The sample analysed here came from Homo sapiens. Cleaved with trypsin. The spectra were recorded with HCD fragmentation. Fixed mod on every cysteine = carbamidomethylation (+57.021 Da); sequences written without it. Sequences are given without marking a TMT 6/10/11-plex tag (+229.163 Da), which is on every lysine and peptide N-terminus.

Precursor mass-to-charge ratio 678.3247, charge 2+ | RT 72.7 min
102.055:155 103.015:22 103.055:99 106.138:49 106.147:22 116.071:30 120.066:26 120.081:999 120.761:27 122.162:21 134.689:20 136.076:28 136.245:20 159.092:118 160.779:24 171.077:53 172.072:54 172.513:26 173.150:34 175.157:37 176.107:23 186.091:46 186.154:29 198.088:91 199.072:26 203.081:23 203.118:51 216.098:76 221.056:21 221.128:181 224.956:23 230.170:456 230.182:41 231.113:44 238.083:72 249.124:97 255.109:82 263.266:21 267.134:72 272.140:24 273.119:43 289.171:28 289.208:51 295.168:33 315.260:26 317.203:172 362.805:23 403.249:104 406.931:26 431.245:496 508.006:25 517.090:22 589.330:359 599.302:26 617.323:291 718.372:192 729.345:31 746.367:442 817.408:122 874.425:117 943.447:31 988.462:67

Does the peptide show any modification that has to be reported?
No modification to report.

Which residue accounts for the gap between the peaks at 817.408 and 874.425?
The gap equals 57.017 and corresponds to glycine (G), which has a residue mass of 57.021.

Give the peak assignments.
y1 = 120.066, y2 = 267.134, b1 = 317.203, b2 = 431.245, b3 = 617.323, b4 = 746.367, b5 = 817.408, b6 = 874.425, b7 = 988.462, y1-H2O = 102.055, y2-H2O = 249.124, b4-NH3 = 729.345, a1 = 289.208, a2 = 403.249, a3 = 589.330, a4 = 718.372, internal GN = 172.072, internal NT-H2O = 198.088, internal NT = 216.098, internal GNT-H2O = 255.109, internal GNT = 273.119, immonium F = 120.081, immonium W = 159.092, intact tag = 230.170

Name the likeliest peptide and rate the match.
SNWEAGNTFT
Reliability: 0.99
Lower-ranked matches: nothing close

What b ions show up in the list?
b1, b2, b3, b4, b5, b6 and b7.

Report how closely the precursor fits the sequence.
The calculated m/z comes out at 678.3251, for an error of -0.6 ppm.

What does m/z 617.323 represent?
That peak, m/z 617.323, is b3: the first 3 residues (SNW), charge 1+.

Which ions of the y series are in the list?
y1 and y2.